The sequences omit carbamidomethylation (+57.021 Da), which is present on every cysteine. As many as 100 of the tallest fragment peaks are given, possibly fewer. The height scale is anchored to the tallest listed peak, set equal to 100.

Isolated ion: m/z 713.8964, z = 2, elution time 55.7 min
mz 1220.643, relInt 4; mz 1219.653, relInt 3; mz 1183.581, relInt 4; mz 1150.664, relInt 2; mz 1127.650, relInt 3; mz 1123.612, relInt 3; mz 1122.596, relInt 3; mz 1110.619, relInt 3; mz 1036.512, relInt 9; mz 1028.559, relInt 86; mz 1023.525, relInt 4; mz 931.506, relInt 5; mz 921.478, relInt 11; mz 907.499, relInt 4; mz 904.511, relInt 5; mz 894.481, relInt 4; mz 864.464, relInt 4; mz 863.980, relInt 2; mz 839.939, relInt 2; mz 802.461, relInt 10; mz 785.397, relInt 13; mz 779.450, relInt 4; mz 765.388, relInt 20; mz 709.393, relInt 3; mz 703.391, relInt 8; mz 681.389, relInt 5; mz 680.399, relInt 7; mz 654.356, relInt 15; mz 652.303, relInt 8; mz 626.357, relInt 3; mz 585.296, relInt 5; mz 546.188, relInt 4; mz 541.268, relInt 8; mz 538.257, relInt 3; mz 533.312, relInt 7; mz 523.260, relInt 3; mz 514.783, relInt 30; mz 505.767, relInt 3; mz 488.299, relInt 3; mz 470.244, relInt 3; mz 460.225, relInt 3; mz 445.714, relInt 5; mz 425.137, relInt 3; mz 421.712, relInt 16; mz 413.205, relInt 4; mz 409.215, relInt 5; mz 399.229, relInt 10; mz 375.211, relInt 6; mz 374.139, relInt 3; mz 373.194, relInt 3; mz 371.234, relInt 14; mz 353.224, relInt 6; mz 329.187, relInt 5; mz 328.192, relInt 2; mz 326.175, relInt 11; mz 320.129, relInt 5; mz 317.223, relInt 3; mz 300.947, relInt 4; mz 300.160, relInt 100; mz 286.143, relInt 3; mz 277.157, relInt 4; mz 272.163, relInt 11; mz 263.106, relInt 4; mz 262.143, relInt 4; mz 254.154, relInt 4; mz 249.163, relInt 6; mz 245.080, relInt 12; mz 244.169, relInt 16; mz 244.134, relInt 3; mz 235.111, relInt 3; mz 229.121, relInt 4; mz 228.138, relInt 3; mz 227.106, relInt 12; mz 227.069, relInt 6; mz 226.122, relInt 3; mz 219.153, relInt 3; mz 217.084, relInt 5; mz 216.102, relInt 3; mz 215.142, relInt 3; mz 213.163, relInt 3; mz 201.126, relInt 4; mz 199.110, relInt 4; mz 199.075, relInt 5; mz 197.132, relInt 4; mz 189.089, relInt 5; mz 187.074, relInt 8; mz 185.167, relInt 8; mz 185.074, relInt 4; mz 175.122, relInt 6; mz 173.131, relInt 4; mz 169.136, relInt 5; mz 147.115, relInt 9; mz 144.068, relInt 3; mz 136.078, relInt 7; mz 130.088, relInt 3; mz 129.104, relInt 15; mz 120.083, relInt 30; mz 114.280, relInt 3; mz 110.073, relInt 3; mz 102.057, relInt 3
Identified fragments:
147.115: y1
244.169: y2
375.211: y3
488.299: y4
703.391: y6
802.461: y7
931.506: y8
1028.559: y9
514.783: y9²⁺
187.074: b2
300.160: b3
399.229: b4
129.104: y1-H2O
130.088: y1-NH3
921.478: b9-H2O
272.163: a3
371.234: a4
169.136: int. VP-CO
185.167: int. LV-CO
197.132: int. VP
199.110: int. PE-CO
201.126: int. DL-CO
213.163: int. LV
216.102: int. SQ
227.106: int. PE
229.121: int. DL
326.175: int. VPE
328.192: int. DLV
329.187: int. SQI
373.194: int. QIM
541.268: int. PEVSQ
654.356: int. PEVSQI
102.057: imm. E
Proposed peptide: ADLVPEVSQIMPK
Est. probability: 0.99
Next best: none
Elemental formula: C63H107N15O20S
Theoretical neutral mass: 1425.7538 Da
Explained intensity: 56%
Cleavages seen: 10 of 12
Source protein: GTPase HflX (hflX, A0A2X0R3B1)
Location: 324-336
Neutral mass: 1425.778 Da
Order not shown by the fragments: A1-D2, S8-Q9
Likely co-fragmented peptide: EDFDGVLNEFDK, charge 2, m/z 714.33; its peaks: b2 245.080, y2 262.143, y3 409.215, y4 538.257, y5 652.303, y6 765.388, y7 864.464, y9 1036.512, y10 1183.581

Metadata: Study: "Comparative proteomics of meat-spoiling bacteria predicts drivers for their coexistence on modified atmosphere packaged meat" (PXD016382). Five meat-spoiling bacteria (Brochothrix thermosphacta and four lactic acid bacteria of the genera Carnobacterium and Leuconostoc) were grown in a meat simulation medium under constant aeration with air, 100% N2, 30% CO2/70% O2 or 30% CO2/70% N2. The study asks how oxygen and carbon dioxide reshape each species' proteome, using label-free quantitative proteomics of exponential-phase cells from triplicate cultures. Conditions of this sample: material: bacterial cells; medium: meat simulation medium; time: exponential growth phase. Cleaved with trypsin. Precursors were fragmented using HCD; instrument: Q Exactive HF-X.